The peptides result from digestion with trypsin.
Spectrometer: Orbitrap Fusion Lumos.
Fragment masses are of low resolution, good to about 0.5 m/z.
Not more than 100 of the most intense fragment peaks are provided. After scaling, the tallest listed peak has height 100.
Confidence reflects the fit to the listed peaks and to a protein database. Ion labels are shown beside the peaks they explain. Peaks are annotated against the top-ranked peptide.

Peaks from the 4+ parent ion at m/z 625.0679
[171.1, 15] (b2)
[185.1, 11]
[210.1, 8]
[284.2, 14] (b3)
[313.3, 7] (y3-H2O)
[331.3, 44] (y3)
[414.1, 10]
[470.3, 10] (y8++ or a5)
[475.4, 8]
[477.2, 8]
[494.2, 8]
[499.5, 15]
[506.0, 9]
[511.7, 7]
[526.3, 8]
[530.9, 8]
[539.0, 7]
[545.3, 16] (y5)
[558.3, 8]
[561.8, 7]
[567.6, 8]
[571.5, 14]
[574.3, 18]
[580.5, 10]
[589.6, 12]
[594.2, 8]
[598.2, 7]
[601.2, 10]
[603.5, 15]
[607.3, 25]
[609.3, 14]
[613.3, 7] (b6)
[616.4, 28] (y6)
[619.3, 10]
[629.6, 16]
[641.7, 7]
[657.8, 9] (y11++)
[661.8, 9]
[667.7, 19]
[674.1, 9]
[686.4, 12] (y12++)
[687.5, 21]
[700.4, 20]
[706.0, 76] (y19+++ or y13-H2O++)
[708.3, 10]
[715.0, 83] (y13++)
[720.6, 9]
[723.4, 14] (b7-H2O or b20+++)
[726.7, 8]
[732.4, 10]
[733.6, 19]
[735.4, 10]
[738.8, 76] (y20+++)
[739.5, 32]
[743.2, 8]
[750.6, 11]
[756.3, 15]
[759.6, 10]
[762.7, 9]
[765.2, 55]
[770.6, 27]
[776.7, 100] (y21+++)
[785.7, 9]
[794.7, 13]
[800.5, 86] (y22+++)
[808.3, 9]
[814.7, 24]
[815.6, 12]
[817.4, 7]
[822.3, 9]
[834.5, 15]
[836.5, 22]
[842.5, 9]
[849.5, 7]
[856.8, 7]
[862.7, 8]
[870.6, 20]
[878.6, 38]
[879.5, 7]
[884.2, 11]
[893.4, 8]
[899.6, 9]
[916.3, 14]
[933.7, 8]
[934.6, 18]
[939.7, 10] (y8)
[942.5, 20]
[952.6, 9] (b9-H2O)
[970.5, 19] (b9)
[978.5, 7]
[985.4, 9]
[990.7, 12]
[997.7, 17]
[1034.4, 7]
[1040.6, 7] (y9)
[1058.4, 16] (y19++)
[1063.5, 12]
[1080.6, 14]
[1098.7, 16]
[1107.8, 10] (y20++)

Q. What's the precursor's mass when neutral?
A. 2496.242 Da, the result of (m/z minus 1.00728) times 4.

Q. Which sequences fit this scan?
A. VAIVDDKQTVGGNC[+57.0215]THWATIPSK (confidence 0.99)